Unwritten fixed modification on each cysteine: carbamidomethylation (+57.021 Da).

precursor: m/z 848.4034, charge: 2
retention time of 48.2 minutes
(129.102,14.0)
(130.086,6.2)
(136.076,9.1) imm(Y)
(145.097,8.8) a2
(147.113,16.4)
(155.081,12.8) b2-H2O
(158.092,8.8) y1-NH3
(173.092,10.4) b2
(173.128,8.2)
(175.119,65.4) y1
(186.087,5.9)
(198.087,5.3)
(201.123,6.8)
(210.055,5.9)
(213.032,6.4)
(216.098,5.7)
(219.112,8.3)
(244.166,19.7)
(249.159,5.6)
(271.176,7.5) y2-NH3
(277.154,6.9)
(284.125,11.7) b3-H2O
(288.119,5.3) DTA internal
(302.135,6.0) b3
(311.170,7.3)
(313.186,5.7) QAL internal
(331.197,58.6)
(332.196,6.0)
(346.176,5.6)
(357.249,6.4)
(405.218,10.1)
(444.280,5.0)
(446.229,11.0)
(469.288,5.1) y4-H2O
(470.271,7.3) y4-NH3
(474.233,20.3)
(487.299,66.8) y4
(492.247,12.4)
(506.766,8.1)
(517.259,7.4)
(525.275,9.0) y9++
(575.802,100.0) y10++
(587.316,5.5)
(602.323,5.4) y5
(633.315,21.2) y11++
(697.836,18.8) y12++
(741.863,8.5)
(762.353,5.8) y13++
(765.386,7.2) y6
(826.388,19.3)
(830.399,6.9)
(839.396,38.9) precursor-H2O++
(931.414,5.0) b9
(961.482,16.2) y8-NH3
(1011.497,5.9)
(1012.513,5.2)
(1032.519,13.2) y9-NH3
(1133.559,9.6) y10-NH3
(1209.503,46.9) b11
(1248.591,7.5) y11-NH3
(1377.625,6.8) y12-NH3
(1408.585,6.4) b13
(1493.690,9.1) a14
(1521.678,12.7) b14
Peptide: ATEEDTAGRYDQALR
Match confidence: very strong
Runners-up: n/a
Modified residues: none
Elemental formula: C69H110N22O28
Precursor error: +3.7 ppm
Explained intensity: 63%
Backbone bonds with an ion: 10 of 14
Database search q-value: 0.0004
From protein: vesicle-fusing ATPase (vps-4, Q9BL83)
Residues: 16-30
Observed mass: 1694.792 Da
Residues whose order the peaks leave open: A1-T2, A7-R9, Q12-A13

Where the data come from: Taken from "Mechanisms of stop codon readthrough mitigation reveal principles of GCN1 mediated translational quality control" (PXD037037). The study covers Caenorhabditis elegans and Homo sapiens. Proteins were cut into peptides with trypsin. The mass spectrometer used was Q Exactive HF, with HCD as the fragmentation method.